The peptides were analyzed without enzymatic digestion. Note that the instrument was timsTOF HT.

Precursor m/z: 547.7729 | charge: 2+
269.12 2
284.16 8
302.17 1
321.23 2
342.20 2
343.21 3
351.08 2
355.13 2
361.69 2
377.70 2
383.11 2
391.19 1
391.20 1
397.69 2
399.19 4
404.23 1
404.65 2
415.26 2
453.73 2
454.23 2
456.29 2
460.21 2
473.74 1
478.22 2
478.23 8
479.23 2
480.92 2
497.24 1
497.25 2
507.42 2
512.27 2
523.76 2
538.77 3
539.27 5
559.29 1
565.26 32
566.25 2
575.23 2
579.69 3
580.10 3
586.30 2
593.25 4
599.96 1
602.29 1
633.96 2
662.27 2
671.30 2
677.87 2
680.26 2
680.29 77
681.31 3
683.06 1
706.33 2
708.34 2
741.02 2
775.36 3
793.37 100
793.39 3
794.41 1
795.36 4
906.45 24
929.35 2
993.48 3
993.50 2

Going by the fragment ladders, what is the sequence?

The neutral mass calculated from the precursor m/z 547.7729 and charge 2+ is 1093.531 Da.

We read the y series from the C-terminus, starting from water plus a proton (19.018):
y 391.20: +372.18 = residues not identified by this step
y 478.23: +87.03 = S
y 565.26: +87.03 = S
y 680.29: +115.03 = D
y 793.37: +113.08 = L/I
y 906.45: +113.08 = L/I
y 993.48: +87.03 = S
Mass difference, last y ion to MH+: 101.06 = T

Take a proton (1.007) as the start and read the b series from the N-terminus:
b 302.17: +301.16 = residues not identified by this step
b 415.26: +113.09 = L/I

What the steps support is TSLLDSS(372.18 Da); they leave the rest open. Any L could be I.

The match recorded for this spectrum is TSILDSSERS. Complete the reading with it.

372.18: ERS, 372.176 by calculation
Its calculated mass is 1093.525 Da, and the precursor gives 1093.531.

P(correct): 99%
Explained peaks: y7 at 793.37, y6 at 680.29, y5 at 565.26, y8 at 906.45, y4 at 478.23, b3-H2O at 284.16, y9 at 993.48, y7-H2O at 775.36, y4-H2O at 460.21, b5-H2O at 512.27, y6-H2O at 662.27, int(ILD) at 342.20, y8^2 at 453.73, b4 at 415.26, b3 at 302.17, y3 at 391.20, y9^2 at 497.24